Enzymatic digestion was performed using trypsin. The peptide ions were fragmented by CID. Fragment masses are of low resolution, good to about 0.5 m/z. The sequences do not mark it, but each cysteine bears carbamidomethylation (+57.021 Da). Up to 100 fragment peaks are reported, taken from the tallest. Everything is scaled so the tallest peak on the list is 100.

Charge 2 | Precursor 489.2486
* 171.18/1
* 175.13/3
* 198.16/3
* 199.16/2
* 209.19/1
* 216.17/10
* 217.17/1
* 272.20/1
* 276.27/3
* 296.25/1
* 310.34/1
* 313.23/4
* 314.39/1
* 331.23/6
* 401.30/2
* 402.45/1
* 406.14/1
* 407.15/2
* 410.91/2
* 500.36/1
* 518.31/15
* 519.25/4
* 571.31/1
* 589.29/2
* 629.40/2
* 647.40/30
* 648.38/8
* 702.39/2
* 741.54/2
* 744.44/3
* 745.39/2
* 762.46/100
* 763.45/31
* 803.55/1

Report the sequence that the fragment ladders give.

The precursor appears at m/z 489.2486 with charge 2+; its neutral mass is 976.483 Da.

Here is the y series, read from the C-terminus and starting from water plus a proton (19.018):
y1 175.13: +156.11 = R
y2 276.27: +101.14 = T
y4 518.31: +242.04 = a mass that would fit E + L/I, or K/Q + N
y5 647.40: +129.09 = E
y6 762.46: +115.06 = D
Between the last y ion and the whole peptide (MH+): 215.03 = a mass that would fit K/Q + S, or N + T

b ladder, starting at 1.007 for a proton, read from the N-terminus:
b2 216.17: +215.16 = a mass that would fit K/Q + S, or N + T
b3 331.23: +115.06 = D
b5 589.29: +258.06 = a mass that would fit E + E
b6 702.39: +113.10 = L/I
What is left from the last b ion to MH+ less water: 257.09 = a mass that would fit A + W, or C(+57.02) + P, or E + K/Q, or R + T

Joining the ladders at b 589.29 and y 518.31: 129.10 = E

What the steps support is <gap 215.16>DEELTR; they leave the rest open. Each L may be isoleucine.

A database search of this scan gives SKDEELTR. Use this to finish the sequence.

The gap of 215.16 is SK, calculated 215.127.
Whole peptide: calculated 976.483 Da, measured 976.483.

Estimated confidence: very strong
Peaks accounted for: 175.13 = y1 | 198.16 = b2-H2O | 216.17 = b2 | 276.27 = y2 | 313.23 = b3-H2O | 331.23 = b3 | 518.31 = y4 | 519.25 = y4+i | 589.29 = b5 | 629.40 = y5-H2O | 647.40 = y5 | 648.38 = y5+i | 702.39 = b6 | 744.44 = y6-H2O | 762.46 = y6 | 763.45 = y6+i